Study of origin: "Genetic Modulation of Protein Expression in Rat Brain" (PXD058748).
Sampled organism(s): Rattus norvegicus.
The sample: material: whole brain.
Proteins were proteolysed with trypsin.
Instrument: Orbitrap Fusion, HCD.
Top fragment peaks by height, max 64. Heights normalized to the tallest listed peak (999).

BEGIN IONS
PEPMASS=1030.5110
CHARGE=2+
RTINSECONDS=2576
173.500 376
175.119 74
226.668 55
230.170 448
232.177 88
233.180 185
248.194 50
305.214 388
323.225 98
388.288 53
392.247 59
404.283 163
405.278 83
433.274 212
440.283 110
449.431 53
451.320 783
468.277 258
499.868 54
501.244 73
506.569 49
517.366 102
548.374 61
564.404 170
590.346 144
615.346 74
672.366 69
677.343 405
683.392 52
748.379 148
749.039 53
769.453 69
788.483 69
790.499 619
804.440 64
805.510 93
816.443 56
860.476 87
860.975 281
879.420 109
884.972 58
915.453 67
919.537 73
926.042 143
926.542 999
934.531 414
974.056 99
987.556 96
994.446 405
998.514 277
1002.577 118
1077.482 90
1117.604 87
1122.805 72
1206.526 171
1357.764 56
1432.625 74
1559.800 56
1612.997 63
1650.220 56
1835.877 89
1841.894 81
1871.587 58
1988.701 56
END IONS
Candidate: [+304.2071]-QEDAMDM[+15.9949]EPEIK[+304.2071] - very strong
PTMs: a TMTpro tag on the N-terminus, oxidation on M7 and a TMTpro tag on K12 | Calculated mass: 2059.0099 Da | Intensity explained: 41% | Bonds covered: 9 of 11 | Residues the ladder does not order: E2-D3, P9-E10
Annotation: 305.214 is tag ion | 405.278 is a1+ | 433.274 is b1+ | 451.320 is y1+ | 564.404 is y2+ | 677.343 is b3+ | 748.379 is b4+ | 790.499 is y4+ | 879.420 is b5+ | 919.537 is y5+ | 994.446 is b6+ | 998.514 is precursor-CH4SO++ | 1002.577 is y6-CH4SO+ | 1077.482 is b7-CH4SO+ | 1117.604 is y7-CH4SO+ | 1206.526 is b8-CH4SO+ | 1432.625 is b10-CH4SO+